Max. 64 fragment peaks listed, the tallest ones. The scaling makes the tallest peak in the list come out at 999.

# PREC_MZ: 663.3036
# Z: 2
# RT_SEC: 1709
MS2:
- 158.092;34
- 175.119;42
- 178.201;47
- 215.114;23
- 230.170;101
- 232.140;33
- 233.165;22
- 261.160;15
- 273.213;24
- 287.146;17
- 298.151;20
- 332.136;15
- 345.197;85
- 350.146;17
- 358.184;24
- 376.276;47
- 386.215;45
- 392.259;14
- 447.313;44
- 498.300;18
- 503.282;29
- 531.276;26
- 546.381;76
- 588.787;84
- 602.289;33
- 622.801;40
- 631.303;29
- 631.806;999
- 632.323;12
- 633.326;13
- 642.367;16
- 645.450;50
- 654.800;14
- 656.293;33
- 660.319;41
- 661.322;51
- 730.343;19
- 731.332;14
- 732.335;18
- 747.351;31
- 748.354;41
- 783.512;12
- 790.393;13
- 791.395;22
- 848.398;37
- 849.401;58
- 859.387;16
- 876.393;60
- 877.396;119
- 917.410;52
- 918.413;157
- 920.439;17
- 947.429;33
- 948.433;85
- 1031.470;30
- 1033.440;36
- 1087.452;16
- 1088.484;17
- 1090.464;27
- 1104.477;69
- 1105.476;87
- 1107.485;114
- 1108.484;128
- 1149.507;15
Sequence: [TMT6plex]-DWESEAM[Oxidation]GR
Confidence: 90%
Close rivals: nothing close
Molecular formula: C52[13C]4H85N14[15N]O20S; Mass error: +0.4 ppm; Explained intensity: 21%; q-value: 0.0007; Neutral mass: 1324.593 Da; Stretches of unproven order: none
Peak assignments: 158.09 [y1-NH3+] | 175.12 [y1+] | 215.11 [y2-NH3+] | 230.17 [cleaved tag] | 232.14 [y2+] | 345.20 [b1+] | 386.22 [y4-CH4SO+] | 503.28 [a2+] | 531.28 [b2+] | 602.29 [y6-CH4SO+] | 631.30 [parent-CH4SO++] | 632.32 [a3+] | 660.32 [b3+] | 731.33 [y7-CH4SO+] | 747.35 [b4+] | 848.40 [a5+] | 876.39 [b5+] | 917.41 [y8-CH4SO+] | 947.43 [b6+]

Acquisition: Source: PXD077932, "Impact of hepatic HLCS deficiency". The specimen is from Mus musculus. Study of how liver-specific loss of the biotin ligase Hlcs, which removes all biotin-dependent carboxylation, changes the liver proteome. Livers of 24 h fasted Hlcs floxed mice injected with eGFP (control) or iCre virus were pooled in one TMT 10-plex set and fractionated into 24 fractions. Proteins were subjected to digestion with trypsin. MS/MS on Orbitrap Fusion Lumos, fragmentation by HCD.